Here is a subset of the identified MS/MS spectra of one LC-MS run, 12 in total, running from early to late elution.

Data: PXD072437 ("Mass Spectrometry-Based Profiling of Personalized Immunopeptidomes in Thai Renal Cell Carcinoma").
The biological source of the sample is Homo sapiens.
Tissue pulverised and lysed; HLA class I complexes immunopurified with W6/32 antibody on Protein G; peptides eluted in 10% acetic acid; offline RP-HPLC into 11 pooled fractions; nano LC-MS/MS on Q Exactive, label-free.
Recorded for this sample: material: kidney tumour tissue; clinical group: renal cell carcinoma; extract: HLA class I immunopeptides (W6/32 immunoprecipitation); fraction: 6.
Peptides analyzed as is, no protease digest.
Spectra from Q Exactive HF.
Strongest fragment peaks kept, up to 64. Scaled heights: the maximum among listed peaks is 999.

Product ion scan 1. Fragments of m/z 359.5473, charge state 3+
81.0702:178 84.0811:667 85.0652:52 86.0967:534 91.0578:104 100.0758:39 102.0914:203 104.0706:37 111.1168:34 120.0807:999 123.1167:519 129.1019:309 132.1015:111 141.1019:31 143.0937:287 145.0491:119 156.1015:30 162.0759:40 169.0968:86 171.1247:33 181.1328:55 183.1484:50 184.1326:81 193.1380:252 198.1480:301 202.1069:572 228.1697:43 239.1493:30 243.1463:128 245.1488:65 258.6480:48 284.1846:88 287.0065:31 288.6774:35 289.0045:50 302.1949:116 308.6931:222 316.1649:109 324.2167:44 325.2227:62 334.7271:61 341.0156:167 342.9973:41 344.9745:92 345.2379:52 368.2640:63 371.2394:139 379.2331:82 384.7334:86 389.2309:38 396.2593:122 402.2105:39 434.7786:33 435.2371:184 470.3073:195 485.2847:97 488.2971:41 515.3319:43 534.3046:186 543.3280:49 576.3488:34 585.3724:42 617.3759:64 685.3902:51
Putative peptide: KVPAFVRM(+15.99)I
Reliability: almost certain, 99%
Mods: oxidation on M8 | Molecular formula: C50H85N13O11S | Bonds covered: 6 of 8 | Observed mass: 1075.620 Da | Stretches of unproven order: K1-V2, R7-M8
Peak annotations:
81.0702 178 ?
84.0811 667 immonium K-NH3
85.0652 52 ?
86.0967 534 immonium L/I
91.0578 104 ?
100.0758 39 ?
102.0914 203 ?
104.0706 37 ?
111.1168 34 ?
120.0807 999 immonium F
123.1167 519 ?
129.1019 309 ?
132.1015 111 y1
141.1019 31 ?
143.0937 287 ?
145.0491 119 ?
156.1015 30 ?
162.0759 40 ?
169.0968 86 ?
171.1247 33 ?
181.1328 55 ?
183.1484 50 ?
184.1326 81 ?
193.1380 252 ?
198.1480 301 ?
202.1069 572 ?
228.1697 43 b2
239.1493 30 ?
243.1463 128 ?
245.1488 65 ?
258.6480 48 ?
284.1846 88 ?
287.0065 31 ?
288.6774 35 ?
289.0045 50 ?
302.1949 116 ?
308.6931 222 ?
316.1649 109 int. PAF
324.2167 44 ?
325.2227 62 b3
334.7271 61 ?
341.0156 167 ?
342.9973 41 ?
344.9745 92 ?
345.2379 52 ?
368.2640 63 a4
371.2394 139 y3-CH4SO
379.2331 82 b4-NH3
384.7334 86 ?
389.2309 38 ?
396.2593 122 b4
402.2105 39 ?
434.7786 33 ?
435.2371 184 y3
470.3073 195 y4-CH4SO
485.2847 97 ?
488.2971 41 ?
515.3319 43 a5
534.3046 186 y4
543.3280 49 b5
576.3488 34 ?
585.3724 42 ?
617.3759 64 y5-CH4SO
685.3902 51 ?

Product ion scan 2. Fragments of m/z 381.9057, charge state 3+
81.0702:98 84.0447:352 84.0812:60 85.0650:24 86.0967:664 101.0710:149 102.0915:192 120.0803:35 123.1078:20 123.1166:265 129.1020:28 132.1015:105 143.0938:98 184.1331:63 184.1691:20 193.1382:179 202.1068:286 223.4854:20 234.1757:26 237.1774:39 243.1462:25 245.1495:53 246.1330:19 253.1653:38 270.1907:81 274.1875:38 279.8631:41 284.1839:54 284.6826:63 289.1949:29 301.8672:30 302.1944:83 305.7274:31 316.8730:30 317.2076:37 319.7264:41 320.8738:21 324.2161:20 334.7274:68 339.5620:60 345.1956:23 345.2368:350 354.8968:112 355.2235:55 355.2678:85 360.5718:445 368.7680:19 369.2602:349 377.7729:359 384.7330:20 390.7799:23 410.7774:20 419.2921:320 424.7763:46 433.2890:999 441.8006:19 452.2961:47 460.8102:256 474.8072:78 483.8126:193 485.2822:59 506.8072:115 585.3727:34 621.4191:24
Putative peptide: IRIRVVQM(+15.99)L
Reliability: almost certain, 99%
Mods: oxidation on M8 | Molecular formula: C50H94N16O12S | Bonds covered: 5 of 8 | Observed mass: 1142.695 Da | Stretches of unproven order: I1-R2, I3-V5
Peak annotations:
81.0702 98 ?
84.0447 352 immonium Q-NH3
84.0812 60 ?
85.0650 24 ?
86.0967 664 immonium L/I
101.0710 149 immonium Q
102.0915 192 ?
120.0803 35 ?
123.1078 20 ?
123.1166 265 ?
129.1020 28 ?
132.1015 105 y1
143.0938 98 ?
184.1331 63 ?
184.1691 20 ?
193.1382 179 ?
202.1068 286 ?
223.4854 20 ?
234.1757 26 ?
237.1774 39 ?
243.1462 25 ?
245.1495 53 ?
246.1330 19 ?
253.1653 38 b2-NH3
270.1907 81 b2
274.1875 38 ?
279.8631 41 ?
284.1839 54 ?
284.6826 63 ?
289.1949 29 ?
301.8672 30 ?
302.1944 83 ?
305.7274 31 ?
316.8730 30 ?
317.2076 37 ?
319.7264 41 b5++
320.8738 21 ?
324.2161 20 ?
334.7274 68 ?
339.5620 60 ?
345.1956 23 ?
345.2368 350 ?
354.8968 112 ?
355.2235 55 ?
355.2678 85 ?
360.5718 445 prec-CH4SO+++
368.7680 19 ?
369.2602 349 b6++
377.7729 359 ?
384.7330 20 ?
390.7799 23 ?
410.7774 20 ?
419.2921 320 ?
424.7763 46 b7-NH3++
433.2890 999 b7++
441.8006 19 ?
452.2961 47 ?
460.8102 256 ?
474.8072 78 ?
483.8126 193 ?
485.2822 59 ?
506.8072 115 b8++
585.3727 34 ?
621.4191 24 b5-NH3

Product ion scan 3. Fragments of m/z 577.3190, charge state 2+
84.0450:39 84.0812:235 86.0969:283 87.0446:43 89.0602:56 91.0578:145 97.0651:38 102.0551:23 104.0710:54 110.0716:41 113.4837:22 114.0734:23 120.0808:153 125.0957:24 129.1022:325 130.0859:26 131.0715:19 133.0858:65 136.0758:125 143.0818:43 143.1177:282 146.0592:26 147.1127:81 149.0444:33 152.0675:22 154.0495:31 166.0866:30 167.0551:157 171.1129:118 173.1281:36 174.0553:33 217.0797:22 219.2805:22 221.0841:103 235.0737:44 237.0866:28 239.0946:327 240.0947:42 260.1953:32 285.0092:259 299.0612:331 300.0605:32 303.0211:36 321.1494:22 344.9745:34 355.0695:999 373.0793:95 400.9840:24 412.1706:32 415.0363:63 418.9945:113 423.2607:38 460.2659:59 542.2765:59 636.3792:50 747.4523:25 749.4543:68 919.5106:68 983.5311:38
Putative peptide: AVSM(+15.99)LNVYLK
Reliability: almost certain, 99%
Mods: oxidation on M4 | Molecular formula: C52H88N12O15S | Bonds covered: 6 of 9 | Observed mass: 1152.623 Da | Stretches of unproven order: A1-V2, S3-M4, N6-V7
Peak annotations:
84.0450 39 ?
84.0812 235 immonium K-NH3
86.0969 283 immonium L/I
87.0446 43 ?
89.0602 56 ?
91.0578 145 ?
97.0651 38 ?
102.0551 23 ?
104.0710 54 ?
110.0716 41 ?
113.4837 22 ?
114.0734 23 ?
120.0808 153 ?
125.0957 24 ?
129.1022 325 y1-H2O
130.0859 26 y1-NH3
131.0715 19 ?
133.0858 65 ?
136.0758 125 immonium Y
143.0818 43 ?
143.1177 282 a2
146.0592 26 ?
147.1127 81 y1
149.0444 33 ?
152.0675 22 ?
154.0495 31 ?
166.0866 30 ?
167.0551 157 ?
171.1129 118 b2
173.1281 36 ?
174.0553 33 ?
217.0797 22 ?
219.2805 22 ?
221.0841 103 ?
235.0737 44 ?
237.0866 28 ?
239.0946 327 ?
240.0947 42 ?
260.1953 32 y2
285.0092 259 ?
299.0612 331 ?
300.0605 32 ?
303.0211 36 ?
321.1494 22 ?
344.9745 34 ?
355.0695 999 ?
373.0793 95 ?
400.9840 24 ?
412.1706 32 ?
415.0363 63 ?
418.9945 113 ?
423.2607 38 y3
460.2659 59 ?
542.2765 59 ?
636.3792 50 y5
747.4523 25 ?
749.4543 68 y6
919.5106 68 ?
983.5311 38 y8

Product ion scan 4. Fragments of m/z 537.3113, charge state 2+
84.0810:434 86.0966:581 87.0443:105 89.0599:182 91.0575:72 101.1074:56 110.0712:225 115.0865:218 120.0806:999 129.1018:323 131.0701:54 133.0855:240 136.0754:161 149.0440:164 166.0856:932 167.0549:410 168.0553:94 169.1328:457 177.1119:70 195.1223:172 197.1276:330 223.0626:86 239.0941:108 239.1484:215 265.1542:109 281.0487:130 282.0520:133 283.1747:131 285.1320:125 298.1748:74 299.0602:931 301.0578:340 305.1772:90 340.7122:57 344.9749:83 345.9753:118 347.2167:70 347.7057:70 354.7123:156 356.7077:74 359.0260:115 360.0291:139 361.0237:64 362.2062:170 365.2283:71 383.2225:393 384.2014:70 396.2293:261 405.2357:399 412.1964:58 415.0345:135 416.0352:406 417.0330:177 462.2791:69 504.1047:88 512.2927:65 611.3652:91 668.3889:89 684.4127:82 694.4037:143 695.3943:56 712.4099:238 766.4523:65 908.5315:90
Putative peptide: KVHFVTPVF
Reliability: almost certain, 99%
Mods: none | Molecular formula: C54H80N12O11 | Bonds covered: 6 of 8 | Observed mass: 1072.608 Da | Stretches of unproven order: K1-H3
Peak annotations:
84.0810 434 immonium K-NH3
86.0966 581 ?
87.0443 105 ?
89.0599 182 ?
91.0575 72 ?
101.1074 56 a1
110.0712 225 immonium H
115.0865 218 ?
120.0806 999 immonium F
129.1018 323 ?
131.0701 54 ?
133.0855 240 ?
136.0754 161 ?
149.0440 164 ?
166.0856 932 y1
167.0549 410 ?
168.0553 94 ?
169.1328 457 ?
177.1119 70 ?
195.1223 172 ?
197.1276 330 ?
223.0626 86 ?
239.0941 108 ?
239.1484 215 ?
265.1542 109 y2
281.0487 130 ?
282.0520 133 ?
283.1747 131 ?
285.1320 125 ?
298.1748 74 int. VTP
299.0602 931 ?
301.0578 340 ?
305.1772 90 ?
340.7122 57 ?
344.9749 83 ?
345.9753 118 ?
347.2167 70 b3-H2O
347.7057 70 b6-H2O++
354.7123 156 ?
356.7077 74 b6++
359.0260 115 ?
360.0291 139 ?
361.0237 64 ?
362.2062 170 y3
365.2283 71 b3
383.2225 393 ?
384.2014 70 int. VHF
396.2293 261 b7-H2O++
405.2357 399 b7++
412.1964 58 ?
415.0345 135 ?
416.0352 406 ?
417.0330 177 ?
462.2791 69 ?
504.1047 88 ?
512.2927 65 b4
611.3652 91 b5
668.3889 89 ?
684.4127 82 a6
694.4037 143 b6-H2O
695.3943 56 ?
712.4099 238 b6
766.4523 65 ?
908.5315 90 b8

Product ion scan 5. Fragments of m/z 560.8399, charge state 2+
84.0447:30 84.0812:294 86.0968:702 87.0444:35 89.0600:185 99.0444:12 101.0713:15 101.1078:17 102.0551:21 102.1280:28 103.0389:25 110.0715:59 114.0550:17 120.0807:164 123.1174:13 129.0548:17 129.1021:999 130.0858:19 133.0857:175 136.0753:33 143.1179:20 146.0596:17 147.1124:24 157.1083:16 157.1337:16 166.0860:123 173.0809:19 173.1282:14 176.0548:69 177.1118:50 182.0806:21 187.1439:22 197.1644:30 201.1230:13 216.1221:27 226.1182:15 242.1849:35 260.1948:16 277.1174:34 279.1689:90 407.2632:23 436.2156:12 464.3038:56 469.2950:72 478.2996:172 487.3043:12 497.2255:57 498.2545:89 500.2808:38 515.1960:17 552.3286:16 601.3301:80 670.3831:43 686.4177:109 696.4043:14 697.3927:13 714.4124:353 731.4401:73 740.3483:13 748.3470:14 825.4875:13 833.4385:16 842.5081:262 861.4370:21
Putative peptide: RTLETLKIF
Reliability: almost certain, 99%
Mods: none | Molecular formula: C52H89N13O14 | Bonds covered: 5 of 8 | Observed mass: 1119.665 Da | Stretches of unproven order: R1-E4
Peak annotations:
84.0447 30 immonium E-H2O
84.0812 294 immonium K-NH3
86.0968 702 immonium L/I
87.0444 35 ?
89.0600 185 ?
99.0444 12 ?
101.0713 15 ?
101.1078 17 immonium K
102.0551 21 immonium E
102.1280 28 ?
103.0389 25 ?
110.0715 59 ?
114.0550 17 ?
120.0807 164 immonium F
123.1174 13 ?
129.0548 17 ?
129.1021 999 ?
130.0858 19 ?
133.0857 175 ?
136.0753 33 ?
143.1179 20 ?
146.0596 17 ?
147.1124 24 ?
157.1083 16 ?
157.1337 16 ?
166.0860 123 y1
173.0809 19 ?
173.1282 14 ?
176.0548 69 ?
177.1118 50 ?
182.0806 21 ?
187.1439 22 ?
197.1644 30 ?
201.1230 13 ?
216.1221 27 ?
226.1182 15 ?
242.1849 35 int. LK
260.1948 16 ?
277.1174 34 ?
279.1689 90 y2
407.2632 23 y3
436.2156 12 ?
464.3038 56 ?
469.2950 72 b8-H2O++
478.2996 172 b8++
487.3043 12 ?
497.2255 57 ?
498.2545 89 ?
500.2808 38 b4
515.1960 17 ?
552.3286 16 prec-NH3++
601.3301 80 b5
670.3831 43 ?
686.4177 109 a6
696.4043 14 b6-H2O
697.3927 13 b6-NH3
714.4124 353 b6
731.4401 73 ?
740.3483 13 ?
748.3470 14 ?
825.4875 13 b7-NH3
833.4385 16 ?
842.5081 262 b7
861.4370 21 ?

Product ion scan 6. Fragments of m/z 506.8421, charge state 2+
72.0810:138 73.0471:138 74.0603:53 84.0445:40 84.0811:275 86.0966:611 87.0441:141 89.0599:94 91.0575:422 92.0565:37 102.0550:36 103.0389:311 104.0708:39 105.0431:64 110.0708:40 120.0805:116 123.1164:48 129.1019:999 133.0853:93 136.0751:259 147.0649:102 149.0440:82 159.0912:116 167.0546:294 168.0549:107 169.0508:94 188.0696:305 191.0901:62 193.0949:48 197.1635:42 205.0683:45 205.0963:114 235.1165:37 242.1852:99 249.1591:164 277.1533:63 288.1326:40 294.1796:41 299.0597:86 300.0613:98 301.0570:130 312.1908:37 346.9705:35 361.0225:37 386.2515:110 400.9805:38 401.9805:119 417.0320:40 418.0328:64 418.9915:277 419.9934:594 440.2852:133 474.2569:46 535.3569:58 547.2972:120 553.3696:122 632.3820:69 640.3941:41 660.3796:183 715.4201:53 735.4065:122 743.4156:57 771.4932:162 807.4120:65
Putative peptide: KIPTLKISL
Reliability: highly likely, 85%
Mods: none | Molecular formula: C48H89N11O12 | Bonds covered: 3 of 8 | Observed mass: 1011.670 Da | Stretches of unproven order: K1-I2, P3-T4, K6-L9
Peak annotations:
72.0810 138 ?
73.0471 138 ?
74.0603 53 immonium T
84.0445 40 ?
84.0811 275 immonium K-NH3
86.0966 611 immonium L/I
87.0441 141 ?
89.0599 94 ?
91.0575 422 ?
92.0565 37 ?
102.0550 36 ?
103.0389 311 ?
104.0708 39 ?
105.0431 64 ?
110.0708 40 ?
120.0805 116 ?
123.1164 48 ?
129.1019 999 ?
133.0853 93 ?
136.0751 259 ?
147.0649 102 ?
149.0440 82 ?
159.0912 116 ?
167.0546 294 ?
168.0549 107 ?
169.0508 94 ?
188.0696 305 ?
191.0901 62 ?
193.0949 48 ?
197.1635 42 ?
205.0683 45 ?
205.0963 114 ?
235.1165 37 ?
242.1852 99 b2
249.1591 164 ?
277.1533 63 ?
288.1326 40 ?
294.1796 41 ?
299.0597 86 ?
300.0613 98 ?
301.0570 130 ?
312.1908 37 ?
346.9705 35 ?
361.0225 37 ?
386.2515 110 y7++
400.9805 38 ?
401.9805 119 ?
417.0320 40 ?
418.0328 64 ?
418.9915 277 ?
419.9934 594 ?
440.2852 133 b4
474.2569 46 ?
535.3569 58 b5-H2O
547.2972 120 ?
553.3696 122 b5
632.3820 69 ?
640.3941 41 ?
660.3796 183 ?
715.4201 53 ?
735.4065 122 ?
743.4156 57 ?
771.4932 162 y7
807.4120 65 ?

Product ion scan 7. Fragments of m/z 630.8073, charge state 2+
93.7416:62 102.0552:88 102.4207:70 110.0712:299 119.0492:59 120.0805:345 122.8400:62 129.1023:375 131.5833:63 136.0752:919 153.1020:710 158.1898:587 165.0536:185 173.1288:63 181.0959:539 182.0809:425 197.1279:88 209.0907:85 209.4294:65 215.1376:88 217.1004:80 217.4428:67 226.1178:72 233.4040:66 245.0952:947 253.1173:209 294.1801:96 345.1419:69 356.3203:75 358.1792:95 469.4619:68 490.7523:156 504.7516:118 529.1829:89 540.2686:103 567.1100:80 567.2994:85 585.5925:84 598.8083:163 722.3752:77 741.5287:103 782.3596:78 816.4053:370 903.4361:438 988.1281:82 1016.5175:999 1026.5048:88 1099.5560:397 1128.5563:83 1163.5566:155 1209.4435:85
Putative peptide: PM(+15.99)LSPRFYAY
Reliability: almost certain, 99%
Mods: oxidation on M2 | Molecular formula: C60H85N13O15S | Bonds covered: 6 of 9 | Observed mass: 1259.600 Da | Stretches of unproven order: P5-Y8
Peak annotations:
93.7416 62 ?
102.0552 88 ?
102.4207 70 ?
110.0712 299 ?
119.0492 59 ?
120.0805 345 immonium F
122.8400 62 ?
129.1023 375 ?
131.5833 63 ?
136.0752 919 immonium Y
153.1020 710 ?
158.1898 587 ?
165.0536 185 ?
173.1288 63 ?
181.0959 539 b2-CH4SO
182.0809 425 y1
197.1279 88 ?
209.0907 85 ?
209.4294 65 ?
215.1376 88 ?
217.1004 80 a2
217.4428 67 ?
226.1178 72 ?
233.4040 66 ?
245.0952 947 b2
253.1173 209 y2
294.1801 96 b3-CH4SO
345.1419 69 ?
356.3203 75 ?
358.1792 95 b3
469.4619 68 ?
490.7523 156 ?
504.7516 118 b8++
529.1829 89 ?
540.2686 103 b9++
567.1100 80 ?
567.2994 85 ?
585.5925 84 ?
598.8083 163 prec-CH4SO++
722.3752 77 ?
741.5287 103 ?
782.3596 78 ?
816.4053 370 y6
903.4361 438 y7
988.1281 82 ?
1016.5175 999 y8
1026.5048 88 ?
1099.5560 397 y9-CH4SO
1128.5563 83 ?
1163.5566 155 y9
1209.4435 85 ?

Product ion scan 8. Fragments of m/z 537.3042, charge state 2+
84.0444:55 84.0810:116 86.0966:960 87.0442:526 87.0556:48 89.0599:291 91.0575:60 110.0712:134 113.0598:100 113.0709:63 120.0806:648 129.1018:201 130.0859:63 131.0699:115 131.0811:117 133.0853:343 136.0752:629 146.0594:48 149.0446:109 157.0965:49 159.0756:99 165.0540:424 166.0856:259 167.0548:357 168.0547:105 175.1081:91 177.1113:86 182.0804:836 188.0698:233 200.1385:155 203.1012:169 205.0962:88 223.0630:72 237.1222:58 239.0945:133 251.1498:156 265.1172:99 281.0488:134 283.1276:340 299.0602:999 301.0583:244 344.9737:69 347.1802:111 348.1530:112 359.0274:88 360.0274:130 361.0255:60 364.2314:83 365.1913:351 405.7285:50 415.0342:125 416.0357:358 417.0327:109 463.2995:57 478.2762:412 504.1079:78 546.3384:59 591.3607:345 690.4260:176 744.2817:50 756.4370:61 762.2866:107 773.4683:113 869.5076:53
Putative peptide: NIHLLVTTY
Reliability: almost certain, 99%
Mods: none | Molecular formula: C50H80N12O14 | Bonds covered: 6 of 8 | Observed mass: 1072.594 Da | Stretches of unproven order: N1-H3
Peak annotations:
84.0444 55 ?
84.0810 116 ?
86.0966 960 immonium L/I
87.0442 526 ?
87.0556 48 a1
89.0599 291 ?
91.0575 60 ?
110.0712 134 immonium H
113.0598 100 ?
113.0709 63 ?
120.0806 648 ?
129.1018 201 ?
130.0859 63 ?
131.0699 115 ?
131.0811 117 ?
133.0853 343 ?
136.0752 629 immonium Y
146.0594 48 ?
149.0446 109 ?
157.0965 49 ?
159.0756 99 ?
165.0540 424 ?
166.0856 259 ?
167.0548 357 ?
168.0547 105 ?
175.1081 91 ?
177.1113 86 ?
182.0804 836 y1
188.0698 233 ?
200.1385 155 a2
203.1012 169 ?
205.0962 88 ?
223.0630 72 ?
237.1222 58 ?
239.0945 133 ?
251.1498 156 ?
265.1172 99 y2-H2O
281.0488 134 ?
283.1276 340 y2
299.0602 999 ?
301.0583 244 ?
344.9737 69 ?
347.1802 111 b3-H2O
348.1530 112 ?
359.0274 88 ?
360.0274 130 ?
361.0255 60 ?
364.2314 83 int. IHL
365.1913 351 b3
405.7285 50 ?
415.0342 125 ?
416.0357 358 ?
417.0327 109 ?
463.2995 57 int. HLLV
478.2762 412 b4
504.1079 78 ?
546.3384 59 ?
591.3607 345 b5
690.4260 176 b6
744.2817 50 ?
756.4370 61 ?
762.2866 107 ?
773.4683 113 b7-H2O
869.5076 53 ?

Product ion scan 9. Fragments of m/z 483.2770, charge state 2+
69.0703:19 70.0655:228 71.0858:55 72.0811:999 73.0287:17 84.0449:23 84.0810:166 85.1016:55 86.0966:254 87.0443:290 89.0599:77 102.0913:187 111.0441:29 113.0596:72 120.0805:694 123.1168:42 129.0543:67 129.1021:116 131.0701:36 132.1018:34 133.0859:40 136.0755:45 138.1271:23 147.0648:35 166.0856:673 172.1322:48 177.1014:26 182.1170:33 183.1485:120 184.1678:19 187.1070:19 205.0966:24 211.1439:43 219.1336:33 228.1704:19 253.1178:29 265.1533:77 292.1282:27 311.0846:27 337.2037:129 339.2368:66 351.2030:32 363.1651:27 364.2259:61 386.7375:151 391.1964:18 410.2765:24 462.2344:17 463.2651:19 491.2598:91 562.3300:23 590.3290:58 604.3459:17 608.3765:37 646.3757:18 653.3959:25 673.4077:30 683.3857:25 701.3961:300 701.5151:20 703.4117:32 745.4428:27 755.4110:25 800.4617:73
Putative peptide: PLKASGFVF
Reliability: almost certain, 98%
Mods: none | Molecular formula: C48H72N10O11 | Bonds covered: 5 of 8 | Observed mass: 964.539 Da | Stretches of unproven order: P1-L2, S5-F7
Peak annotations:
69.0703 19 ?
70.0655 228 immonium P
71.0858 55 ?
72.0811 999 immonium V
73.0287 17 ?
84.0449 23 ?
84.0810 166 immonium K-NH3
85.1016 55 ?
86.0966 254 immonium L/I
87.0443 290 ?
89.0599 77 ?
102.0913 187 ?
111.0441 29 ?
113.0596 72 ?
120.0805 694 immonium F
123.1168 42 ?
129.0543 67 ?
129.1021 116 ?
131.0701 36 ?
132.1018 34 ?
133.0859 40 ?
136.0755 45 ?
138.1271 23 ?
147.0648 35 ?
166.0856 673 y1
172.1322 48 ?
177.1014 26 int. GF-CO
182.1170 33 ?
183.1485 120 a2
184.1678 19 ?
187.1070 19 ?
205.0966 24 int. GF
211.1439 43 b2
219.1336 33 ?
228.1704 19 ?
253.1178 29 ?
265.1533 77 y2
292.1282 27 int. SGF
311.0846 27 ?
337.2037 129 ?
339.2368 66 b3
351.2030 32 b7++
363.1651 27 int. ASGF
364.2259 61 ?
386.7375 151 ?
391.1964 18 int. SGFV
410.2765 24 b4
462.2344 17 ?
463.2651 19 ?
491.2598 91 ?
562.3300 23 ?
590.3290 58 ?
604.3459 17 ?
608.3765 37 ?
646.3757 18 ?
653.3959 25 ?
673.4077 30 ?
683.3857 25 b7-H2O
701.3961 300 b7
701.5151 20 ?
703.4117 32 ?
745.4428 27 ?
755.4110 25 y7
800.4617 73 b8

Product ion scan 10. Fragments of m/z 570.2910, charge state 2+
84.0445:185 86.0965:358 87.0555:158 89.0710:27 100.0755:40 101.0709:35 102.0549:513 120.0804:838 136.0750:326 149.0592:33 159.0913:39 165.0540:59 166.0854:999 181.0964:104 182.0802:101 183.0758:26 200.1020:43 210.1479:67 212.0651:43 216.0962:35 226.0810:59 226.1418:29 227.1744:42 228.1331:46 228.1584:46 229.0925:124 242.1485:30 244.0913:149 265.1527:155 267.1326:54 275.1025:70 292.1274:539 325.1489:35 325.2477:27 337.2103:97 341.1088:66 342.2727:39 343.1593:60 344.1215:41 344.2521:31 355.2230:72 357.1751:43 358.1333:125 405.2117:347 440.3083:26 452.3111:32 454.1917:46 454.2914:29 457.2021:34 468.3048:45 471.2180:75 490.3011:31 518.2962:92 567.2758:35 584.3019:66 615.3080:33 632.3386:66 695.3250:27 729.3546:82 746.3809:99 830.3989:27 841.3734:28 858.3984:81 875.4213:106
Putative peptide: YQILNNEVF
Reliability: almost certain, 99%
Mods: none | Molecular formula: C53H78N12O16 | Bonds covered: 7 of 8 | Observed mass: 1138.567 Da | Stretches of unproven order: Y1-Q2
Peak annotations:
84.0445 185 immonium E-H2O
86.0965 358 immonium L/I
87.0555 158 immonium N
89.0710 27 ?
100.0755 40 ?
101.0709 35 immonium Q
102.0549 513 immonium E
120.0804 838 immonium F
136.0750 326 immonium Y
149.0592 33 ?
159.0913 39 ?
165.0540 59 ?
166.0854 999 y1
181.0964 104 ?
182.0802 101 ?
183.0758 26 ?
200.1020 43 ?
210.1479 67 ?
212.0651 43 ?
216.0962 35 int. NE-CO
226.0810 59 int. NE-H2O
226.1418 29 ?
227.1744 42 int. IL
228.1331 46 int. LN
228.1584 46 ?
229.0925 124 int. NN
242.1485 30 int. QI
244.0913 149 int. NE
265.1527 155 y2
267.1326 54 ?
275.1025 70 b2-NH3
292.1274 539 b2
325.1489 35 int. NEV-H2O
325.2477 27 ?
337.2103 97 ?
341.1088 66 ?
342.2727 39 ?
343.1593 60 int. NEV
344.1215 41 ?
344.2521 31 ?
355.2230 72 ?
357.1751 43 ?
358.1333 125 int. NNE
405.2117 347 b3
440.3083 26 ?
452.3111 32 ?
454.1917 46 ?
454.2914 29 ?
457.2021 34 int. NNEV
468.3048 45 ?
471.2180 75 int. LNNE
490.3011 31 a4
518.2962 92 b4
567.2758 35 ?
584.3019 66 ?
615.3080 33 b5-NH3
632.3386 66 b5
695.3250 27 ?
729.3546 82 b6-NH3
746.3809 99 b6
830.3989 27 ?
841.3734 28 ?
858.3984 81 b7-NH3
875.4213 106 b7

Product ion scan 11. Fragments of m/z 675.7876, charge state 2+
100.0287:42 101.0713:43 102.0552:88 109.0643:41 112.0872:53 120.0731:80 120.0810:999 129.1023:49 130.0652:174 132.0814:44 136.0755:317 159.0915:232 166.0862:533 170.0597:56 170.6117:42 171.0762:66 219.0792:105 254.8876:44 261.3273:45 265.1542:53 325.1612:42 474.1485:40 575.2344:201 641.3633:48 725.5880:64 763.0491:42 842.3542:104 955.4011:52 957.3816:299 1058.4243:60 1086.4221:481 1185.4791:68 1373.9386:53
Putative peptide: DMFRYEDEVF
Reliability: highly likely, 90%
Mods: none | Molecular formula: C61H83N13O20S | Bonds covered: 4 of 9 | Observed mass: 1349.561 Da | Stretches of unproven order: D1-E6
Peak annotations:
100.0287 42 ?
101.0713 43 ?
102.0552 88 immonium E
109.0643 41 ?
112.0872 53 immonium R-NH3
120.0731 80 ?
120.0810 999 immonium F
129.1023 49 ?
130.0652 174 ?
132.0814 44 ?
136.0755 317 immonium Y
159.0915 232 ?
166.0862 533 y1
170.0597 56 ?
170.6117 42 ?
171.0762 66 ?
219.0792 105 a2
254.8876 44 ?
261.3273 45 ?
265.1542 53 y2
325.1612 42 ?
474.1485 40 ?
575.2344 201 ?
641.3633 48 ?
725.5880 64 ?
763.0491 42 ?
842.3542 104 b6
955.4011 52 ?
957.3816 299 b7
1058.4243 60 a8
1086.4221 481 b8
1185.4791 68 b9
1373.9386 53 ?

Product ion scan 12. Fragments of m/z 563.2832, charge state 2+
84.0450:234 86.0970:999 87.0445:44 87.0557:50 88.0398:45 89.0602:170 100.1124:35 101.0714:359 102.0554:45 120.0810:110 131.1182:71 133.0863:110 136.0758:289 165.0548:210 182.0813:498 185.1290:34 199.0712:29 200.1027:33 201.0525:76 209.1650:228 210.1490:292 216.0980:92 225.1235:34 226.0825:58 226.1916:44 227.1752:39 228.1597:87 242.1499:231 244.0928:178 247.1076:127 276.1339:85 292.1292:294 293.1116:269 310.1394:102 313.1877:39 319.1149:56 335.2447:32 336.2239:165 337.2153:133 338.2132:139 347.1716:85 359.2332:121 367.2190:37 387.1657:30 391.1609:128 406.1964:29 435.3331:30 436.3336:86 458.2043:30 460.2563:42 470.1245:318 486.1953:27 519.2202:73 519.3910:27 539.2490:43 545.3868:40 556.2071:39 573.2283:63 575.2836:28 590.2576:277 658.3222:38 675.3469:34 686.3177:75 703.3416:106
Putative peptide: QSLM(+15.99)NILQY
Reliability: highly likely, 95%
Mods: oxidation on M4 | Molecular formula: C49H80N12O16S | Bonds covered: 5 of 8 | Observed mass: 1124.552 Da | Stretches of unproven order: Q1-S2, L3-N5
Peak annotations:
84.0450 234 immonium Q-NH3
86.0970 999 immonium L/I
87.0445 44 ?
87.0557 50 immonium N
88.0398 45 ?
89.0602 170 ?
100.1124 35 ?
101.0714 359 a1
102.0554 45 ?
120.0810 110 ?
131.1182 71 ?
133.0863 110 ?
136.0758 289 immonium Y
165.0548 210 ?
182.0813 498 y1
185.1290 34 ?
199.0712 29 b2-NH3
200.1027 33 ?
201.0525 76 ?
209.1650 228 ?
210.1490 292 ?
216.0980 92 b2
225.1235 34 ?
226.0825 58 ?
226.1916 44 ?
227.1752 39 int. IL
228.1597 87 ?
242.1499 231 int. LQ
244.0928 178 ?
247.1076 127 ?
276.1339 85 ?
292.1292 294 y2-H2O
293.1116 269 y2-NH3
310.1394 102 y2
313.1877 39 ?
319.1149 56 ?
335.2447 32 ?
336.2239 165 ?
337.2153 133 ?
338.2132 139 ?
347.1716 85 ?
359.2332 121 ?
367.2190 37 ?
387.1657 30 ?
391.1609 128 ?
406.1964 29 y3-NH3
435.3331 30 ?
436.3336 86 ?
458.2043 30 b4-H2O
460.2563 42 ?
470.1245 318 ?
486.1953 27 ?
519.2202 73 ?
519.3910 27 ?
539.2490 43 ?
545.3868 40 ?
556.2071 39 ?
573.2283 63 b5-NH3
575.2836 28 ?
590.2576 277 b5
658.3222 38 ?
675.3469 34 a6
686.3177 75 b6-NH3
703.3416 106 b6